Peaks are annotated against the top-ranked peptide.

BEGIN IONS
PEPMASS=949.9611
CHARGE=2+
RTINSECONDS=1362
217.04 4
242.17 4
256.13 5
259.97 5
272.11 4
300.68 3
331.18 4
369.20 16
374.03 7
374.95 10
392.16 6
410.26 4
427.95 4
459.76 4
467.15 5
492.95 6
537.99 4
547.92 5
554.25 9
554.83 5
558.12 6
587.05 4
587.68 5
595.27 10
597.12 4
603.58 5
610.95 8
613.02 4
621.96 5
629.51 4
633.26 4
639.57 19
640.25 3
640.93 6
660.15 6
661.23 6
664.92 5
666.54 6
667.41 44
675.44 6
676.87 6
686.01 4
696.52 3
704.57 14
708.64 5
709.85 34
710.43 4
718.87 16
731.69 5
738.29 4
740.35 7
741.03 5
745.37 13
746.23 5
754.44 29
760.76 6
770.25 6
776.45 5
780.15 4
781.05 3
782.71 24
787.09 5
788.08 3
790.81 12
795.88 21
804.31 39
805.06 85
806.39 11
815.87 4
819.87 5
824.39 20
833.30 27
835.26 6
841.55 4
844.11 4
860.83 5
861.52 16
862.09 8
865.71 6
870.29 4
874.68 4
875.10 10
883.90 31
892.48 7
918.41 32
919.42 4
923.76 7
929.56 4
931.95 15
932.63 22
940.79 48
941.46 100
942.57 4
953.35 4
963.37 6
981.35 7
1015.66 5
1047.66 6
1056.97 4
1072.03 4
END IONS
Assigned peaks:
b2+: 256.13
b3+: 369.20
y4-H2O+: 374.03
y4-NH3+: 374.95
y4+: 392.16
b5+: 554.25
b12++: 595.27
b6+: 667.41
y7+ or b14-H2O++: 709.85
b14++: 718.87
b15++: 754.44
a7+: 776.45
b7+: 804.31
b16++: 805.06
a8+ or b17++: 833.30
b8+: 861.52
b18++ or y9+: 883.90
b9+: 918.41
b9+ isotope: 919.42
precursor-H2O++: 940.79
y10-H2O+: 963.37
y10+: 981.35
Candidate sequences:
1) RVLGQLHGGPSSC(+57.02)SATGTN, 99%
Modifications: carbamidomethylation on C13
Precursor mass error: +0.6 ppm
Share of listed intensity explained: 45%
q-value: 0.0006
Protein: Protease 1 (P15636)
Specificity: one end was not made by the enzyme
Order not fixed by the main ion series: R1-V2, G4-Q5, P10-S12, C13-S14, G17-N19

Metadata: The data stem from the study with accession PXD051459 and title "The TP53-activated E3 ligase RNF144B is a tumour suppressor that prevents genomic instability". Organism of origin: Mus musculus. Experimental condition: material: oncogene-expressing (E1A, HRas G12V) mouse embryonic fibroblasts; genotype: Rnf144b knockdown (shRNA); medium: DMEM with 10% FBS. The enzyme used for digestion was trypsin. The mass spectrometer used was Orbitrap Eclipse, with HCD as the fragmentation method. MS2 resolution: low (0.5 m/z tolerance).